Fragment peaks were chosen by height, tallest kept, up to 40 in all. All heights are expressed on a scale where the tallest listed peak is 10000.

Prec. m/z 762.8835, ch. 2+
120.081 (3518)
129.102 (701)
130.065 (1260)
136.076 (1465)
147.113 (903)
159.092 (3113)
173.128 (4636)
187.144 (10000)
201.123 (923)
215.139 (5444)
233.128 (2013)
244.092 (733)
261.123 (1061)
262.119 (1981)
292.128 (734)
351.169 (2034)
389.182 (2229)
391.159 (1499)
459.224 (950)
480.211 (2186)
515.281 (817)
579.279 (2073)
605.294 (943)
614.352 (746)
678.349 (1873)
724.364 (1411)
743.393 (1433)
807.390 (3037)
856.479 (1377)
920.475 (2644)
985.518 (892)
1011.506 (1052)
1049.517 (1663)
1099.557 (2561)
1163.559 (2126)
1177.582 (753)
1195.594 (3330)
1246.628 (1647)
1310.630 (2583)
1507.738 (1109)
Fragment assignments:
187.144,a(2)
215.139,b(2)
120.081,immonium F
807.390,y(7)
920.475,y(8)
1310.630,y(11)
1099.557,y(10)-CH4SO
480.211,y(4)
1163.559,y(10)
579.279,y(5)
351.169,y(3)
262.119,int. FN
678.349,y(6)
1049.517,y(9)
1246.628,y(11)-CH4SO
391.159,int. FNE
743.393,y(7)-CH4SO
856.479,y(8)-CH4SO
459.224,b(4)-NH3
605.294,b(5)
147.113,y(1)
985.518,y(9)-CH4SO
515.281,y(5)-CH4SO
614.352,y(6)-CH4SO
244.092,int. NE
129.102,y(1)-H2O
Peptide call: TLFNELEVVEGM[Oxidation]K, 0.99
Molecular formula: C67H109N15O23S | Precursor error: -1.1 ppm | Explained intensity: 69% | Backbone bonds with an ion: 10 of 12 | Neutral mass: 1523.752 Da

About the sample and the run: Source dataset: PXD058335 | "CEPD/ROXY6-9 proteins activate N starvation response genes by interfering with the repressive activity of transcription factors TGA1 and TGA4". The sample was sourced from Arabidopsis thaliana. Sample details: strain: Col-0; material: root; treatment: biotin 150 µM, 1 h; extract: streptavidin pull-down of biotinylated proteins. Proteolysis: trypsin. Instrument of acquisition: Q Exactive HF. Fragment peaks have been charge-reduced to 1+ wherever their charge could be determined.